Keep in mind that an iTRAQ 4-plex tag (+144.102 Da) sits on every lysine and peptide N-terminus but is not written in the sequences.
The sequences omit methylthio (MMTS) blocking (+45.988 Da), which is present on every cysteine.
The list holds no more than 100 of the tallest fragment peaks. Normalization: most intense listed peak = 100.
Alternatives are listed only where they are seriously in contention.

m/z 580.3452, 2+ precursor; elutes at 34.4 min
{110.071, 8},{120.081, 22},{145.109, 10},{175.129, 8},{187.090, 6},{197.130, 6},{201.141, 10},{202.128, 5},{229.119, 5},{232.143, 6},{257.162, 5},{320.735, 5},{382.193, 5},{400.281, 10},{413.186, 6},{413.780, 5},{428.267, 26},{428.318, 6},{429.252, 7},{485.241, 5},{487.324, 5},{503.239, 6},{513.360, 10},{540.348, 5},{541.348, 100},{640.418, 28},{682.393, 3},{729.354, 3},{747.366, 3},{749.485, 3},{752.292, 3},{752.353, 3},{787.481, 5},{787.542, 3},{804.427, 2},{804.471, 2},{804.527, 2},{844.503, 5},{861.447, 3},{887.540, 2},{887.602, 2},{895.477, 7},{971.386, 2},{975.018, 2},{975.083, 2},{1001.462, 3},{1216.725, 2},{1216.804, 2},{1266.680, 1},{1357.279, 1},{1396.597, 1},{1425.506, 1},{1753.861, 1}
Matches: {"SPVIVFGSIP": 0.95}
Mods: only the fixed ones
Elemental formula: C53[13C]3H90N11[15N]O14
Error: -1.0 ppm
Bonds covered: 6 of 9
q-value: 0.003
Stretches of unproven order: P2-V3, S8-P10
Identified fragments: b4 at 541.348 | b5 at 640.418 | b3 at 428.267 | imm. F at 120.081 | cleaved tag at 145.109 | internal PV at 197.130 | b1 at 232.143 | b6 at 787.481 | b7 at 844.503

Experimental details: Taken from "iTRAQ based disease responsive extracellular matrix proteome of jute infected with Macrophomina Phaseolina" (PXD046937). organism=Corchorus olitorius. Sample conditions: run type: fraction series; material: seedling extracellular matrix; extract: CaCl2-extracted cell wall proteins; itraq mix: uninfected control (114), Macrophomina phaseolina infected 24 h (115), 48 h (116), 96 h (117); fraction: SCX fraction 4. enzyme=trypsin. Instrument = TripleTOF 6600.